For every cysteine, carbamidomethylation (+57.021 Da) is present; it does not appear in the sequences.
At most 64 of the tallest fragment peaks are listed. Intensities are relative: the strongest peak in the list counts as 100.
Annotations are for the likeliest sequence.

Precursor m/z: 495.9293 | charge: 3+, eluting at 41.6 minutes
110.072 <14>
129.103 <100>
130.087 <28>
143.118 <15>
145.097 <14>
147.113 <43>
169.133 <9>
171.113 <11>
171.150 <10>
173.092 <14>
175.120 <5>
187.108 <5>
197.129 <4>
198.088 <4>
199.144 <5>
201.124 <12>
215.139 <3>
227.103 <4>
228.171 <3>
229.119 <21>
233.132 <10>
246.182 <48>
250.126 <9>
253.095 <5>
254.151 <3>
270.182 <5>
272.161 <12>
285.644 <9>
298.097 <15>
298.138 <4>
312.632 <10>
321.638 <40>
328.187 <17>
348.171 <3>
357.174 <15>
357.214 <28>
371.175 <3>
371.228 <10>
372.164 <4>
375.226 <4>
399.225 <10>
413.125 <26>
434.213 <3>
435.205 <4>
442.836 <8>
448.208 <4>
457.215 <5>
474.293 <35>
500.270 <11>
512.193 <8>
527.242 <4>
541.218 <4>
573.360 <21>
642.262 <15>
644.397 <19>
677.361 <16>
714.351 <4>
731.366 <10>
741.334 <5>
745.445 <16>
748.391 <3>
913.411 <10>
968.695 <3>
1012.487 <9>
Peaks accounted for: 110.072: immonium H, 129.103: y1-H2O, 130.087: y1-NH3, 143.118: internal AV-CO, 145.097: internal TA-CO, 147.113: y1, 171.113: internal AV, 171.150: internal VV-CO, 173.092: internal TA, 199.144: internal VV, 201.124: internal VT, 228.171: y2-H2O, 229.119: internal VE, 246.182: y2, 253.095: internal HD, 254.151: internal VTA-H2O, 270.182: internal AVV, 272.161: internal VTA, 298.097: internal CH, 312.632: b5-H2O++, 321.638: b5++, 328.187: internal VVE, 357.214: y3-H2O, 371.175: b6++, 371.228: internal VTAV, 372.164: b3-H2O, 375.226: y3, 399.225: internal AVVE, 413.125: internal CHD, 448.208: b8-H2O++, 457.215: b8++, 474.293: y4, 512.193: internal CHDV, 527.242: b4, 541.218: internal KCHD, 573.360: y5, 642.262: b5, 644.397: y6, 741.334: b6, 745.445: y7, 913.411: b8, 1012.487: b9
Best hit: TKCHDVTAVVEVK
Estimated probability: 99%
Close rivals: none in contention
Modified residues: only the fixed ones
Chemical formula: C63H108N18O21S
Theoretical neutral mass: 1484.7657 Da
Matched intensity: 82%
Bond coverage: 9 of 12
Source protein: Secreted frizzled-related protein 3 (FRZB, Q92765)
Position in protein: 208-220
Measured neutral mass: 1484.766 Da
Order taken from the database: T1-H4

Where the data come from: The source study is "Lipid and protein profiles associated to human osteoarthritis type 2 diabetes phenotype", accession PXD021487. Taxon: Homo sapiens. Cartilage proteins digested with trypsin; peptides trapped and separated on a PepMap C18 nano column (180 min acetonitrile gradient), Q Exactive positive mode DDA top-10; label-free quantification in Proteome Discoverer 2.2. Enzyme used for proteolysis: trypsin. Fragmentation: HCD; instrument: Q Exactive.